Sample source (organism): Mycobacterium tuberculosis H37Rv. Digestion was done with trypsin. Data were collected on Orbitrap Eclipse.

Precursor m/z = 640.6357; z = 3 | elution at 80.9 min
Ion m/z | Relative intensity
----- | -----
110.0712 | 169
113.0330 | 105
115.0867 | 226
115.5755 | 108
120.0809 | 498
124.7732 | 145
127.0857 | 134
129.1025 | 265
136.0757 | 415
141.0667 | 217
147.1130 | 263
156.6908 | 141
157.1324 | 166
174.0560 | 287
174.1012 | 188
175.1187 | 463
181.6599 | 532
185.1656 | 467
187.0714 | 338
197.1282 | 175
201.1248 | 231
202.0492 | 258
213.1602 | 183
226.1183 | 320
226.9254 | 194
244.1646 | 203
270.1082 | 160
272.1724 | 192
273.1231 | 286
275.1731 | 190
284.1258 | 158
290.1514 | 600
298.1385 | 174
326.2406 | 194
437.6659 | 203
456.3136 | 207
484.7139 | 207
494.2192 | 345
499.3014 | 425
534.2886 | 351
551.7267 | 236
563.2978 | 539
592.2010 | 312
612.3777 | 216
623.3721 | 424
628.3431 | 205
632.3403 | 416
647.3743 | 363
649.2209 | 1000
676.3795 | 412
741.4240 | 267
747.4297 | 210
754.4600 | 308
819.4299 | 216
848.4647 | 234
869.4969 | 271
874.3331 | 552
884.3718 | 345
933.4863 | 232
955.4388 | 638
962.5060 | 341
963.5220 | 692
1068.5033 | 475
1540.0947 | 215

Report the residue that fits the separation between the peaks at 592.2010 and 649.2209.
Gap 57.0199: glycine (G), residue mass 57.0215.

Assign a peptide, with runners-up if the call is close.
RC[Carbamidomethyl]DC[Carbamidomethyl]GPQLDAALAM[Oxidation]VAR
Match confidence: 0.99
Close rivals: none found

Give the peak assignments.
175.1187: y1 +R; 563.2978: y5; 676.3795: y6 +L; 747.4297: y7 +A; 933.4863: y9 +DA; 592.2010: b4; 649.2209: b5 +G; 874.3331: b7 +PQ; 437.6659: b7 2+; 494.2192: b8 2+ +L; 551.7267: b9 2+ +D; 499.3014: y5-CH4SO; 754.4600: y8-CH4SO

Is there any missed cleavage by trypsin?
Yes; the enzyme missed 1, after R1.

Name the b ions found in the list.
b4, b5, b7, b8 and b9.

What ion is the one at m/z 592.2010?
m/z 592.2010 is due to b4, that is, the first 4 residues (RCDC), charge 1+.